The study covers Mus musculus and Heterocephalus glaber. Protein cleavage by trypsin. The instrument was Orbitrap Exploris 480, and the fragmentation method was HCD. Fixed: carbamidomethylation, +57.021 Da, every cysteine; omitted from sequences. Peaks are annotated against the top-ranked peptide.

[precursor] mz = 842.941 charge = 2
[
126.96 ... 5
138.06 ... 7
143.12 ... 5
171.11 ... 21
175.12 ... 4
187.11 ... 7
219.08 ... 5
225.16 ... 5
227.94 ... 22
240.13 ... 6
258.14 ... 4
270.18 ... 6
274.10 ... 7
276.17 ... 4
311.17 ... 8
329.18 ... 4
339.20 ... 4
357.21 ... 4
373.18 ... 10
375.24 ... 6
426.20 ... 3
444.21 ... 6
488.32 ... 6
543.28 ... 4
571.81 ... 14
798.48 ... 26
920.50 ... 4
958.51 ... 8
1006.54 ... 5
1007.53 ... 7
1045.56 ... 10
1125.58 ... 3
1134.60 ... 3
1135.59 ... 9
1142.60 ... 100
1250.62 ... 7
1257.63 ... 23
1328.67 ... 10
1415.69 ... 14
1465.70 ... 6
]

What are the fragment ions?
175.12 (y1+ +R); 276.17 (y2+ +T); 375.24 (y3+ +V); 488.32 (y4+ +I); 798.48 (y7+ +PNV); 958.51 (y8+ +C); 1045.56 (y9+ +S); 1142.60 (y10+ +P); 571.81 (y10++); 1257.63 (y11+ +D); 1328.67 (y12+ +A); 1415.69 (y13+ +S); 171.11 (b2+ +VA); 270.18 (b3+ +V); 357.21 (b4+ +S); 543.28 (b6+ +AD); 1125.58 (y10-NH3+); 339.20 (b4-H2O+); 143.12 (a2+); 187.11 (int(VS)); 240.13 (int(AVS-H2O)); 258.14 (int(AVS)); 274.10 (int(SAD)); 311.17 (int(PNV)); 329.18 (int(AVSA)); 373.18 (int(VSAD))

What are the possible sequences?
VAVSADPSCPNVIVTR
Match probability: 99%
Runners-up: none found

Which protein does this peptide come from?
Rho GDP-dissociation inhibitor 1 (Arhgdia, G5BJ78, Heterocephalus glaber), residues 59 to 74.

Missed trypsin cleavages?
Count: 0.